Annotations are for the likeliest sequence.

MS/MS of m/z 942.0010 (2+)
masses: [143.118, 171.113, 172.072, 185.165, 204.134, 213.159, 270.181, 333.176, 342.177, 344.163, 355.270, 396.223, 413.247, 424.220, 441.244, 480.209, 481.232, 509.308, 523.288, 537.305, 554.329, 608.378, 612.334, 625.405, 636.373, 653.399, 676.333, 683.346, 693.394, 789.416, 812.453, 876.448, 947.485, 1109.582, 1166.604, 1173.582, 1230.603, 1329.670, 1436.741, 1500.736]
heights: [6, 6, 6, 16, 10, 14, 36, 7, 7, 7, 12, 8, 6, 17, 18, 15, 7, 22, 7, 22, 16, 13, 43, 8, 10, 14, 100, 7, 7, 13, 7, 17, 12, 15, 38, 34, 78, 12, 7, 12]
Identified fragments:
  143.118 LG-28 internal
  171.113 LG internal
  172.072 GN internal
  185.165 a2
  204.134 y2
  213.159 b2
  270.181 b3
  333.176 y3
  342.177 GLGN internal
  344.163 PVM[Oxidation] internal
  480.209 y4
  537.305 b6-17
  554.329 b6
  612.334 y6-64
  625.405 a7
  636.373 b7-17
  653.399 b7
  676.333 y6
  693.394 b8-17
  789.416 y7
  812.453 y8-64
  876.448 y8
  947.485 y9
  1109.582 y11-64
  1166.604 y12-64
  1173.582 y11
  1230.603 y12
  1329.670 y13
  1436.741 y15-64
  1500.736 y15
Peptide candidates:
1) VLGLGNVGPEASLPVM[Oxidation]EGK [secure, 99%]
Formula: C82H139N21O27S; Theoretical neutral mass: 1881.9870 Da; Precursor error: +0.2 ppm; Cleavages seen: 13 of 18; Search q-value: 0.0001; Measured neutral mass: 1881.987 Da

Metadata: Sample conditions: organism: Metallosphaera javensis; material: whole cells; treatment: none (host monoculture). Digestion enzyme: trypsin. MS instrument: Orbitrap Exploris 480 | fragmentation: HCD.